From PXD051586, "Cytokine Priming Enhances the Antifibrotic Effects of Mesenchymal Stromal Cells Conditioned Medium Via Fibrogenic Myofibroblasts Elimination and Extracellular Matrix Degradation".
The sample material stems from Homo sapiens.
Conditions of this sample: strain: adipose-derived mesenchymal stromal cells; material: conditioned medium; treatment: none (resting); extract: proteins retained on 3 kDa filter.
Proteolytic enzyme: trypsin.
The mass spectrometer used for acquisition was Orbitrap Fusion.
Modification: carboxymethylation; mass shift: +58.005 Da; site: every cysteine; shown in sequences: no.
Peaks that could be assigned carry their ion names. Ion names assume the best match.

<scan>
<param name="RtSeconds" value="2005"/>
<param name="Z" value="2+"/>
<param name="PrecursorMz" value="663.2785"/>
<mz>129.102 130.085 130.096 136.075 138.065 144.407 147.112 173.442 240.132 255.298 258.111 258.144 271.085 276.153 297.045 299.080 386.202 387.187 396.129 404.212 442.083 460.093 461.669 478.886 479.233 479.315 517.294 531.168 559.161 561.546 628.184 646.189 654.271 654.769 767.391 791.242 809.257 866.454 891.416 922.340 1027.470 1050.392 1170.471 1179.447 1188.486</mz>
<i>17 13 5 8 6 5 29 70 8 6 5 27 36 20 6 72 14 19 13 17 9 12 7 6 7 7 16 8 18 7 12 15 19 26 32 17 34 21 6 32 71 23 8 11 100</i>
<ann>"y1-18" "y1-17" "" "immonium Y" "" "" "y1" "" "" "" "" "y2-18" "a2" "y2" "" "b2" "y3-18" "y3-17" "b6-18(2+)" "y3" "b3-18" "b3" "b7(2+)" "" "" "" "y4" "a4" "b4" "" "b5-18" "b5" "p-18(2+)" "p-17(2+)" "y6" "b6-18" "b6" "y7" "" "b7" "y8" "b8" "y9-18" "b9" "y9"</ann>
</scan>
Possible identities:
- HCCVSYLQEK	99%
PTMs: only the fixed ones; Formula: C55H84N14O20S2; Backbone bonds with an ion: 9 of 9; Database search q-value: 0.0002; Precursor neutral mass: 1324.542 Da; Stretches of unproven order: none